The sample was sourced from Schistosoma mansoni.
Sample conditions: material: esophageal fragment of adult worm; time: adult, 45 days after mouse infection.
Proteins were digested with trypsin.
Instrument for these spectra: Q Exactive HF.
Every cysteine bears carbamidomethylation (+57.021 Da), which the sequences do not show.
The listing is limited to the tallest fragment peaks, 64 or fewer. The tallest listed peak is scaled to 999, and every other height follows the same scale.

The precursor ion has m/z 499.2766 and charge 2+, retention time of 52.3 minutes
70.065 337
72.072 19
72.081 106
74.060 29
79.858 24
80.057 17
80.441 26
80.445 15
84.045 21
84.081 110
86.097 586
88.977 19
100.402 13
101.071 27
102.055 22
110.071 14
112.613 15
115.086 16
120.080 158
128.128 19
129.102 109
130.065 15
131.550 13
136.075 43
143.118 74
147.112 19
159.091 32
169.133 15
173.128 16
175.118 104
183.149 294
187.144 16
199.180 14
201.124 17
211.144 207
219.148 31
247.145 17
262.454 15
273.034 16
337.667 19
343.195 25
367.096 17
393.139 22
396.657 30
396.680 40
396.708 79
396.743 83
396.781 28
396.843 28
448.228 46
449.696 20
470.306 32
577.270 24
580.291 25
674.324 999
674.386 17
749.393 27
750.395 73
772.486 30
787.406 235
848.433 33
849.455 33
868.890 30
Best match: LPLPESWR
Conf.: highly likely, 95%
Backbone bonds with an ion: 5 of 7
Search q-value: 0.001
From protein: UPF0160 protein MYG1, mitochondrial (A0A5K4EZL1)
Position in protein: 291-298
Matched peaks: y1 at 175.118, y3 at 448.228, y4 at 577.270, y5 at 674.324, y5^2 at 337.667, y6 at 787.406, b2 at 211.144, a2 at 183.149, immonium P at 70.065, immonium E-18 at 84.045, immonium L/I at 86.097, immonium E at 102.055, immonium W at 159.091